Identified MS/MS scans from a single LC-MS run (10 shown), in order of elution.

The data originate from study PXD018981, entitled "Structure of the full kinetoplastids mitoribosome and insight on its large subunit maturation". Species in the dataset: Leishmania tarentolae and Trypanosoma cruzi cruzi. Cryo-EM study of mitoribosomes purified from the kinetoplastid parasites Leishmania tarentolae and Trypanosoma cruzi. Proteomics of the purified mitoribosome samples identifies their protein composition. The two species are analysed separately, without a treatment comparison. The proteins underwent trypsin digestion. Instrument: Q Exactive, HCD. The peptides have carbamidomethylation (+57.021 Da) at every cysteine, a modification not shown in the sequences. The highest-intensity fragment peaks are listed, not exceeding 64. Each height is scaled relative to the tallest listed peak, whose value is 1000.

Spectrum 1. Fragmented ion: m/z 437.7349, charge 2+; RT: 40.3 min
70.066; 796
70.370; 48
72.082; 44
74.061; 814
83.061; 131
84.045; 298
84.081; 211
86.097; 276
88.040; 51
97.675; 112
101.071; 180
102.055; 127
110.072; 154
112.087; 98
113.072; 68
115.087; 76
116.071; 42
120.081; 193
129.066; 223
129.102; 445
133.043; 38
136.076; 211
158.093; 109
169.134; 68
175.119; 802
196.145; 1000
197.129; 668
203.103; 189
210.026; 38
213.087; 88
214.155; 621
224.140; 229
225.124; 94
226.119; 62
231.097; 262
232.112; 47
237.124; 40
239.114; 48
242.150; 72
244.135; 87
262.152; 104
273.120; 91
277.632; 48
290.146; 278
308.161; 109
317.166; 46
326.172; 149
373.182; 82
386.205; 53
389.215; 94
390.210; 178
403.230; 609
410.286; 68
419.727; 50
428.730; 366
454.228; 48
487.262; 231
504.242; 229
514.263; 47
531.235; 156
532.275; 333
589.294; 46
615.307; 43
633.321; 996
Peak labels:
633.321: y(5)
74.061: immonium T
175.119: y(1)
214.155: a(2)
403.230: y(3)
428.730: parent-H2O^2
532.275: y(4)
84.045: immonium E-H2O
290.146: y(2)
86.097: immonium L/I
231.097: internal TE
224.140: b(2)-H2O
203.103: internal TE-CO
101.071: a(1)
326.172: b(3)-NH3
102.055: immonium E
308.161: y(5)-H2O^2
158.093: y(1)-NH3
112.087: immonium R-NH3
225.124: b(2)-NH3
273.120: y(2)-NH3
213.087: internal TE-H2O
242.150: b(2)
386.205: y(3)-NH3
88.040: immonium D
454.228: b(4)-H2O
514.263: y(4)-H2O
317.166: y(5)^2
615.307: y(5)-H2O
Match: QITEIDR (99%)
Elemental formula: C36H63N11O14
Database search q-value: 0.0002

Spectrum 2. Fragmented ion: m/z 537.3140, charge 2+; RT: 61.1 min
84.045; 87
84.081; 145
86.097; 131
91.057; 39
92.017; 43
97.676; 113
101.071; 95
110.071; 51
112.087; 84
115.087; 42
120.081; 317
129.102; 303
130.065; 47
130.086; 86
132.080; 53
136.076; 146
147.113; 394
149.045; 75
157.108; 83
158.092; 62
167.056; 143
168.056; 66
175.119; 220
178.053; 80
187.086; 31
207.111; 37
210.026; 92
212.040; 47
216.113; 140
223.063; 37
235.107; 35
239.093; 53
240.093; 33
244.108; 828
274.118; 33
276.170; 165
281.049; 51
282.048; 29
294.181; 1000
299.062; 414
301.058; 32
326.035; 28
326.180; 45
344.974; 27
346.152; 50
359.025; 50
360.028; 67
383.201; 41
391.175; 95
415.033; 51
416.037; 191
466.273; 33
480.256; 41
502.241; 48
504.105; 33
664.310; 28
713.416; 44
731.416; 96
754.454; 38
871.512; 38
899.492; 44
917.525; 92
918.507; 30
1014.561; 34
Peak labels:
175.119: y(1)
136.076: immonium Y
86.097: immonium L/I
731.416: b(7)
917.525: y(9)
112.087: immonium R-NH3
157.108: y(1)-H2O
158.092: y(1)-NH3
326.180: y(3)-NH3
713.416: b(7)-H2O
383.201: y(4)-NH3
754.454: y(8)
Match: RYGILAGPAR (90%)
Elemental formula: C48H80N16O12
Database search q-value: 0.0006

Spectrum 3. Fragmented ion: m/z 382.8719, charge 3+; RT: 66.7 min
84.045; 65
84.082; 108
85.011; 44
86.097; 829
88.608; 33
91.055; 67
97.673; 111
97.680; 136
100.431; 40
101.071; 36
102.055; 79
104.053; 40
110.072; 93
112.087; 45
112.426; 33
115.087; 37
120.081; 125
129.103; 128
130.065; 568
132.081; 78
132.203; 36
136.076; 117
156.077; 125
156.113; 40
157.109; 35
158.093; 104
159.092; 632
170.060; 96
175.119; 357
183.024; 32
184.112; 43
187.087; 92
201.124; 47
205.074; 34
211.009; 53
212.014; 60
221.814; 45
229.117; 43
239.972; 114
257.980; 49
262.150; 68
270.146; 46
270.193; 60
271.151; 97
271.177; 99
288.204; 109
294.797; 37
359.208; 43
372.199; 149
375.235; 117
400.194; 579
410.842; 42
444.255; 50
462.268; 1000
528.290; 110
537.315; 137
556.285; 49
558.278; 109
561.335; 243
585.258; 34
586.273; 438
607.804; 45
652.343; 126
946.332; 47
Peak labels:
462.268: y(4)
86.097: immonium L/I
159.092: immonium W
400.194: b(3)
586.273: b(4)
175.119: y(1)
561.335: y(5)
372.199: a(3)
375.235: y(3)
558.278: a(4)
288.204: y(2)
158.093: y(1)-NH3
271.177: y(2)-NH3
271.151: b(2)
102.055: immonium E
84.045: immonium E-H2O
270.193: y(2)-H2O
444.255: y(4)-H2O
201.124: internal SL
112.087: immonium R-NH3
157.109: y(1)-H2O
Match: RNEWVSSLR (99%)
Elemental formula: C49H79N17O15
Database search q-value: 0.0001

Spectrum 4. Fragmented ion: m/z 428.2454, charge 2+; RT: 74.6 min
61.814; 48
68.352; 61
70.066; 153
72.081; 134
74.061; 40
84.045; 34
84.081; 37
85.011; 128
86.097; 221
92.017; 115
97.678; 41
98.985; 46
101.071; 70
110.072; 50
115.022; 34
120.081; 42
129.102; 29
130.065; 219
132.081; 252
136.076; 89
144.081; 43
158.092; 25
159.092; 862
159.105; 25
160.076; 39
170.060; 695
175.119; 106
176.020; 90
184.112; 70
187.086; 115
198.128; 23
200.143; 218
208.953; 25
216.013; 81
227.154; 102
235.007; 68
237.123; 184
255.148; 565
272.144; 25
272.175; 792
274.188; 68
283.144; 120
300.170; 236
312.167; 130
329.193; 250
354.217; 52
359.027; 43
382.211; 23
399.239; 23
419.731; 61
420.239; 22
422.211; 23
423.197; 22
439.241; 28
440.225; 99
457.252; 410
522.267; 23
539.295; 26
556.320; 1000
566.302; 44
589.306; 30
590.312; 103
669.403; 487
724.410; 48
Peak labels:
556.320: y(5)
159.092: immonium W
272.175: y(2)
255.148: y(2)-NH3
669.403: y(6)
457.252: y(4)
329.193: y(3)
300.170: b(2)
86.097: immonium L/I
70.066: immonium P
72.081: immonium V
312.167: y(3)-NH3
175.119: y(1)
440.225: y(4)-NH3
101.071: immonium Q
419.731: parent-NH3^2
566.302: b(5)-H2O
84.045: immonium Q-NH3
439.241: y(4)-H2O
539.295: y(5)-NH3
158.092: y(1)-NH3
399.239: b(3)
382.211: internal VQGP
Match: WLVQGPR (99%)
Elemental formula: C40H62N12O9
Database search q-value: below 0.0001

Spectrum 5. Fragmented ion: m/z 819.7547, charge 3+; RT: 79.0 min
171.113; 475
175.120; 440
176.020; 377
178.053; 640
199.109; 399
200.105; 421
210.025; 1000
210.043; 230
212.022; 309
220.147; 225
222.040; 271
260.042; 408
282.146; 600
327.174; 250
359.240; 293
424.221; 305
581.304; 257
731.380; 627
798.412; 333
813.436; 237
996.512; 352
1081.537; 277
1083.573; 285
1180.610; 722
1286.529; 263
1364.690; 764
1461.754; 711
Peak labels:
1364.690: y(12)
1180.610: y(10)
1461.754: y(13)
731.380: y(13)^2
282.146: internal PPS
171.113: internal PT-CO
175.120: y(1)
200.105: b(2)
199.109: internal PT
996.512: b(10)
798.412: b(8)
424.221: b(4)-NH3
359.240: y(3)
1083.573: y(9)
581.304: b(6)-H2O
Match: QALQSAAQPTPPSPPQQQQDLAR (90%)
Elemental formula: C104H169N33O36
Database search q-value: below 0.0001

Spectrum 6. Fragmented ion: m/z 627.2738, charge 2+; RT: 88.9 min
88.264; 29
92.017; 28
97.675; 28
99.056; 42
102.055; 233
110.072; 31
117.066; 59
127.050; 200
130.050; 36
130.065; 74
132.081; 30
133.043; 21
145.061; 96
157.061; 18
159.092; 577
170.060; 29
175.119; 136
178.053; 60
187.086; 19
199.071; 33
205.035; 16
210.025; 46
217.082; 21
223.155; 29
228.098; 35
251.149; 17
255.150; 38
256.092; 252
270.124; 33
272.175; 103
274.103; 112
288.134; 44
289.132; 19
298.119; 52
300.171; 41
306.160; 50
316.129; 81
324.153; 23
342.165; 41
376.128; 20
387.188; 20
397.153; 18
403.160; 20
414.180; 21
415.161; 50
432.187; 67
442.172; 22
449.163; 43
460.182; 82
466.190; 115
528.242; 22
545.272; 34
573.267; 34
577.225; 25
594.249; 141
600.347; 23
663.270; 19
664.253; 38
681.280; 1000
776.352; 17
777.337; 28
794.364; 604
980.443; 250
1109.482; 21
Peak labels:
681.280: y(5)
794.364: y(6)
159.092: immonium W
256.092: b(3)-H2O
980.443: y(7)
102.055: immonium E
127.050: b(2)-H2O
594.249: y(4)
175.119: y(1)
466.190: y(3)
274.103: b(3)
272.175: internal WL-CO
145.061: b(2)
460.182: b(4)
316.129: internal EW
432.187: a(4)
117.066: a(2)
298.119: internal EW-H2O
306.160: y(2)
288.134: internal EW-CO
449.163: y(3)-NH3
300.171: internal WL
664.253: y(5)-NH3
573.267: b(5)
545.272: a(5)
199.071: internal SE-H2O
777.337: y(6)-NH3
577.225: y(4)-NH3
442.172: b(4)-H2O
217.082: internal SE
133.043: immonium C(cam)
1109.482: y(8)
376.128: internal SQC
403.160: internal SEW
663.270: y(5)-H2O
289.132: y(2)-NH3
776.352: y(6)-H2O
Match: GSEWLSQCMR (99%)
Elemental formula: C51H80N16O17S2
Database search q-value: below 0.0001

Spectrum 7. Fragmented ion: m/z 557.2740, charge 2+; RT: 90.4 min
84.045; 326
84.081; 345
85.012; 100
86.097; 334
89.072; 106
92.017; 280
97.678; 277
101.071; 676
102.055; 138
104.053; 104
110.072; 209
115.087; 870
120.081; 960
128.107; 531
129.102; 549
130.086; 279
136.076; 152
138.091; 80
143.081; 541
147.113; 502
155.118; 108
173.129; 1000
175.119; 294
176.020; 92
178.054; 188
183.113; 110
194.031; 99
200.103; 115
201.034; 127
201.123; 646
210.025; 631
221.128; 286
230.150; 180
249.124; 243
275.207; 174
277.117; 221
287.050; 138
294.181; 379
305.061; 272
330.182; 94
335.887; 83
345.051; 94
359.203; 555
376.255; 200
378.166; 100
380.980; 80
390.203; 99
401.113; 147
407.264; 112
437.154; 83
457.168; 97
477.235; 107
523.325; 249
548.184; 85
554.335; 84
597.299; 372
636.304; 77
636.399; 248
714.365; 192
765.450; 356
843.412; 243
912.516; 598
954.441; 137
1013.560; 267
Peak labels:
120.081: immonium F
115.087: a(2)
101.071: immonium Q
129.102: y(1)-H2O
143.081: b(2)
147.113: y(1)
294.181: y(2)
84.081: immonium K-NH3
86.097: immonium L/I
84.045: immonium E-H2O
130.086: y(1)-NH3
843.412: y(6)
714.365: y(5)
102.055: immonium E
954.441: y(7)-NH3
407.264: y(3)
477.235: y(7)-H2O^2
554.335: y(4)
Match: AAQECFLFK (99%)
Elemental formula: C51H76N12O14S
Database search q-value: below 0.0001
Another precursor seems to contribute: VTFELFTKK [z=2] - b(2) 201.123, y(2) 275.207, y(3) 376.255, y(4) 523.325, y(6) 765.450, y(7) 912.516

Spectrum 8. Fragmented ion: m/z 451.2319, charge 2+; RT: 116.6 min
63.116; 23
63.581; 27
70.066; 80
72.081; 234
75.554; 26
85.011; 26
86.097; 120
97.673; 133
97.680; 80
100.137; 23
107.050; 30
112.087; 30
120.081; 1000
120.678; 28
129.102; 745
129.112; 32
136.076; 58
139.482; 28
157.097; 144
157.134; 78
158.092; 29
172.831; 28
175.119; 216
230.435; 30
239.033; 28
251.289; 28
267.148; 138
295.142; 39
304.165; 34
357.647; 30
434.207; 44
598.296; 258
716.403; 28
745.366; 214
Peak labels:
120.081: immonium F
129.102: a(2)
598.296: b(5)
72.081: immonium V
175.119: y(1)
745.366: y(5)
157.097: b(2)
267.148: internal FF-CO
434.207: y(3)-NH3
295.142: internal FF
304.165: b(3)
129.112: immonium R
112.087: immonium R-NH3
158.092: y(1)-NH3
Match: GVFFFER (95%)
Elemental formula: C45H60N10O10
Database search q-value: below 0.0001

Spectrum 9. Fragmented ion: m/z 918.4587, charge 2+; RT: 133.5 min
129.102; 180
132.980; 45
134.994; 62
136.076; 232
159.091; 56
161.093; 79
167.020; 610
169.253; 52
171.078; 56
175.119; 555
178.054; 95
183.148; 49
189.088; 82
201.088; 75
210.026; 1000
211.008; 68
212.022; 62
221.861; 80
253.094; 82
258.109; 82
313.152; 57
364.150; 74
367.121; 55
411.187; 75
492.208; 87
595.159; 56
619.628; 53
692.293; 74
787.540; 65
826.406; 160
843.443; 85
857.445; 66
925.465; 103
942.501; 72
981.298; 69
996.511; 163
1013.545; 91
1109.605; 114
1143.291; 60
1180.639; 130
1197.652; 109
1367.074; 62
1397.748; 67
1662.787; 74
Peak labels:
175.119: y(1)
136.076: immonium Y
996.511: y(8)-NH3
826.406: y(6)-NH3
1180.639: y(10)-NH3
1109.605: y(9)-NH3
1197.652: y(10)
925.465: y(7)-NH3
1013.545: y(8)
492.208: b(5)-H2O
843.443: y(6)
258.109: b(3)-H2O
189.088: b(2)
161.093: a(2)
201.088: internal AE
692.293: b(7)-H2O
364.150: internal YAE
942.501: y(7)
1397.748: y(12)
171.078: b(2)-H2O
Match: TSSYAEALAVFYAMRR (90%)
Elemental formula: C82H126N22O24S
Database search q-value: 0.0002

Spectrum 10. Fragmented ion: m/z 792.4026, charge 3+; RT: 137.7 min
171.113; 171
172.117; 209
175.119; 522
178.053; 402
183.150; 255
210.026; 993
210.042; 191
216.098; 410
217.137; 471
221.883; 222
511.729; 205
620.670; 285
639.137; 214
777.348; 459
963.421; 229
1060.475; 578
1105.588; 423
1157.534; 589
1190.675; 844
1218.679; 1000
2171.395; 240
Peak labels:
1218.679: b(11)
1190.675: a(11)
1157.534: y(9)
1060.475: y(8)
175.119: y(1)
777.348: y(6)
1105.588: b(10)
963.421: y(7)
171.113: b(2)
Match: GLINRYISMGLPPWAAWCNR (90%)
Elemental formula: C108H163N31O26S2
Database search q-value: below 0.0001